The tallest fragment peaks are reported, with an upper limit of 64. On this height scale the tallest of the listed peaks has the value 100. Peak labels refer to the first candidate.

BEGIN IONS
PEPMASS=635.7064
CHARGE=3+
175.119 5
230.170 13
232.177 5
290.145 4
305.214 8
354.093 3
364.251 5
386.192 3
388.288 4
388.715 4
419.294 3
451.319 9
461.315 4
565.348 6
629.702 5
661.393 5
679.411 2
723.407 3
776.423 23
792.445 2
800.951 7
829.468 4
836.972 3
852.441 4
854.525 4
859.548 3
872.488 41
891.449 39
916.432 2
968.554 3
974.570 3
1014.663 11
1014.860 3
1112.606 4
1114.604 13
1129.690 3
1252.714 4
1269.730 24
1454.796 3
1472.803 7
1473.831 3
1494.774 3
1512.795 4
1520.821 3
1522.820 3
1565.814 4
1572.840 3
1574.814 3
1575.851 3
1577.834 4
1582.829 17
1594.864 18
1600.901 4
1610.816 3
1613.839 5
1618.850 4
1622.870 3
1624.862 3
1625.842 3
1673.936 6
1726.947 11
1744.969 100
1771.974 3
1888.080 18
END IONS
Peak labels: y1 451.319 | y3 1014.663 | y4 1129.690 | y4++ 565.348 | b1 461.315 | b3 661.393 | b4 776.423 | b4++ 388.715 | b5 891.449 | b7 1454.796 | prec-H2O+++ 629.702 | tag ion 305.214
Suggested sequence: (+304.21)-RAEDDMK(+304.21)K(+304.21)
Est. probability: 0.98
PTMs: a TMTpro tag on the N-terminus, a TMTpro tag on K7 and a TMTpro tag on K8 | Precursor error: +0.1 ppm | Explained intensity: 23% | Source protein: Troponin T, fast skeletal muscle (Tnnt3, Q9QZ47) | Protein positions: 150-157 | Precursor neutral mass: 1904.097 Da | Order taken from the database: A2-E3, M6-K7

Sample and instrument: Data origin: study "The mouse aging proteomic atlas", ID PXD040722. The sample derives from Mus musculus. Sample details: strain: C57BL/6J; genotype: wild type; mixed in run: ages 6, 15, 24 and 30 months. The digest was prepared with trypsin. The mass spectrometer was Orbitrap Fusion Lumos.